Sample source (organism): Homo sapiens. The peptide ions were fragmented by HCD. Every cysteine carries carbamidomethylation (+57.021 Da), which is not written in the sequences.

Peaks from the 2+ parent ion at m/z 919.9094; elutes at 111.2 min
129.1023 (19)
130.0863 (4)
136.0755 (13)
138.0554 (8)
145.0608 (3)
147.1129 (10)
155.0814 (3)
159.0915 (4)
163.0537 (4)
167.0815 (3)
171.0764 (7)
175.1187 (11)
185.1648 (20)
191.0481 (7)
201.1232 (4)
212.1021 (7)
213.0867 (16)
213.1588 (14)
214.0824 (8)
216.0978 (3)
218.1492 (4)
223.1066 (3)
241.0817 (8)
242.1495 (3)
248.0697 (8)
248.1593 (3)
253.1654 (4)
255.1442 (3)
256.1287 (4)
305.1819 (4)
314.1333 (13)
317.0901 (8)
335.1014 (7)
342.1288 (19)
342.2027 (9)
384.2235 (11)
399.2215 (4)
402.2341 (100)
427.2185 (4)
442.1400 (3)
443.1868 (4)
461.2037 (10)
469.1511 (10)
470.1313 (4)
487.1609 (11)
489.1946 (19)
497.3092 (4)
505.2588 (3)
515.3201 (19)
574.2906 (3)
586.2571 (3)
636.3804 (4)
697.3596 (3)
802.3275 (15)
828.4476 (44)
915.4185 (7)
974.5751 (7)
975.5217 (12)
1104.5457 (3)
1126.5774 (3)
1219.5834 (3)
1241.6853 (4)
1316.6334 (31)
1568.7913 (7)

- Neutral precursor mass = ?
  It is 1837.804 Da, since (m/z − 1.00728) × 2 gives that value.

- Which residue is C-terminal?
  It is lysine (K).

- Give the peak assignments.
  402.2341,y4
828.4476,y8
1316.6334,y12
489.1946,PDEF internal
515.3201,y5
129.1023,y1-H2O
342.1288,PDE internal
314.1333,PTD internal
975.5217,y9
384.2235,y4-H2O
461.2037,FPTD internal
147.1129,y1
256.1287,PGT internal
305.1819,y3
497.3092,y5-H2O
130.0863,y1-NH3
427.2185,PTDI internal
1219.5834,y11
1104.5457,y10
248.1593,y2

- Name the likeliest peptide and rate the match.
  #1 CGSSMPDEFPTDIPGTK (fairly high, 90%)

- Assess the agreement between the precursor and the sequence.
  The error is +9.8 ppm relative to the theoretical m/z of 919.9004.

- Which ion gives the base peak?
  That peak, m/z 402.2341, is y4: the last 4 residues (PGTK), charge 1+.

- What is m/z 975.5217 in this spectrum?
  m/z 975.5217 is identified as y9, representing the last 9 residues (FPTDIPGTK), charge 1+.

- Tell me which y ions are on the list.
  y1, y2, y3, y4, y5, y8, y9, y10, y11 and y12.